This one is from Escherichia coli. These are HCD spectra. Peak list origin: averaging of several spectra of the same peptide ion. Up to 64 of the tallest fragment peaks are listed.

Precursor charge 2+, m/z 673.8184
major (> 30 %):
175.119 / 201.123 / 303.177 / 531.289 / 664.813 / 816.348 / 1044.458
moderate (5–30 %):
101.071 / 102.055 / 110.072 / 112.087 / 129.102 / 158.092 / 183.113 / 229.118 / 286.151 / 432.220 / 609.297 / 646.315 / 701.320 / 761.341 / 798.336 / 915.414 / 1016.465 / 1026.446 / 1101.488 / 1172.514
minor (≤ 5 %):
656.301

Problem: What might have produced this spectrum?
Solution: {"EVSNRDDVEQR": "99%"}

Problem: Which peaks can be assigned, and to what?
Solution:
* 175.119 = y_1
* 303.177 = y_2
* 432.220 = y_3
* 531.289 = y_4
* 646.315 = y_5
* 761.341 = y_6
* 609.297 = y_10 2+
* 229.118 = b_2
* 701.320 = b_6
* 816.348 = b_7
* 915.414 = b_8
* 1044.458 = b_9
* 1172.514 = b_10
* 158.092 = y_1-NH3
* 286.151 = y_2-NH3
* 1101.488 = y_9-NH3
* 798.336 = b_7-H2O
* 1026.446 = b_9-H2O
* 102.055 = a_1
* 201.123 = a_2
* 1016.465 = a_9
* 664.813 = precursor-H2O 2+
* 101.071 = Imm-Q
* 112.087 = Imm-R-NH3

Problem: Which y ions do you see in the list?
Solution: y1, y2, y3, y4, y5, y6 and y10.

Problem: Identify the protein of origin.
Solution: tRNA pseudouridine synthase D (truD, Q57261), residues 137 to 147.

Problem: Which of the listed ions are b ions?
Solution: b2, b6, b7, b8, b9 and b10.